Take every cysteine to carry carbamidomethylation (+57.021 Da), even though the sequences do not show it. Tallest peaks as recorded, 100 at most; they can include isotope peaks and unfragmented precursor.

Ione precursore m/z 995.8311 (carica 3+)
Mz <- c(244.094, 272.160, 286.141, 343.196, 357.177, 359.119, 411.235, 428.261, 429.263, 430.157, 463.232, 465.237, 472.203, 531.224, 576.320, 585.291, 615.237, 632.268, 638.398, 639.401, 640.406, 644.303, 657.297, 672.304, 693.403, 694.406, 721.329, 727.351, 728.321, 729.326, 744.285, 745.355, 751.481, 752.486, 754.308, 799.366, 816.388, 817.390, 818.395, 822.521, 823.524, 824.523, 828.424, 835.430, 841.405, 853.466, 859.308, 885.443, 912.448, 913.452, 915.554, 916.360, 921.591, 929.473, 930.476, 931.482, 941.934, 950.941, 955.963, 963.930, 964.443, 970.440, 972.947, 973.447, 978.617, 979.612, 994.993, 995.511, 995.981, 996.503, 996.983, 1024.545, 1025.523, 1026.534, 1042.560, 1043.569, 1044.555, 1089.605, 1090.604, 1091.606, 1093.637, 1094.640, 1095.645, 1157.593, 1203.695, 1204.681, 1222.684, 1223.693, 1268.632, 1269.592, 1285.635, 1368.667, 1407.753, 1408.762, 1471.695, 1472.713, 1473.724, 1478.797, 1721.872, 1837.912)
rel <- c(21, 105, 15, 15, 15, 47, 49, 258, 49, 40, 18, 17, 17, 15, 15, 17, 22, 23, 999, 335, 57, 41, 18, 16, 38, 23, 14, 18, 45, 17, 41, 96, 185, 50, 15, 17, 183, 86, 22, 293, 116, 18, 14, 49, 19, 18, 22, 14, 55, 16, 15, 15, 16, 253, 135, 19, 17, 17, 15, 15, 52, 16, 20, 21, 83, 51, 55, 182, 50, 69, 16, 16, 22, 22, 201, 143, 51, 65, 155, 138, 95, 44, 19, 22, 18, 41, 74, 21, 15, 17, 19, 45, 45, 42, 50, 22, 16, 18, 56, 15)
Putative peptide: [+43.0058]-M[+15.9949]TEFGNLALIDQDAGQEDGVAIPLPGVR, 0.90
Modified residues: carbamylation on the N-terminus and oxidation on M1; Formula: C128H205N35O45S; Theoretical neutral mass: 2984.4550 Da; Error: +5.5 ppm; Intensity explained: 50%; Protein match: Periodic tryptophan protein 2 homolog (PWP2, Q15269); Position in protein: 663-690; Species: Homo sapiens; Precursor neutral mass: 2984.471 Da; Order not shown by the fragments: M1-D11, Q12-D13, G15-Q16, P23-L24, P25-R28
Ion assignments: 428.261 -> y4, 638.398 -> y6, 751.481 -> y7, 822.521 -> y8, 921.591 -> y9, 978.617 -> y10, 1093.637 -> y11, 1222.684 -> y12, 1407.753 -> y14, 1478.797 -> y15, 1721.872 -> y17, 411.235 -> y4-17, 1204.681 -> y12-18, 244.094 -> internal DQ, 357.177 -> internal IDQ, 359.119 -> internal DQD, 430.157 -> internal DQDA, 472.203 -> internal IDQD, 429.263 -> y4+i, 639.401 -> y6+i, 640.406 -> y6+2i, 752.486 -> y7+i, 823.524 -> y8+i, 824.523 -> y8+2i, 979.612 -> y10+i, 1094.640 -> y11+i, 1095.645 -> y11+2i, 1223.693 -> y12+i, 1408.762 -> y14+i

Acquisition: Sample: Homo sapiens. Recorded for this sample: run type: fraction series; strain: MHCC97H; material: cells; health: hepatocellular carcinoma; method: Q Exactive, data-dependent LC-MS/MS; fraction: fraction 8. Fragmentation: HCD.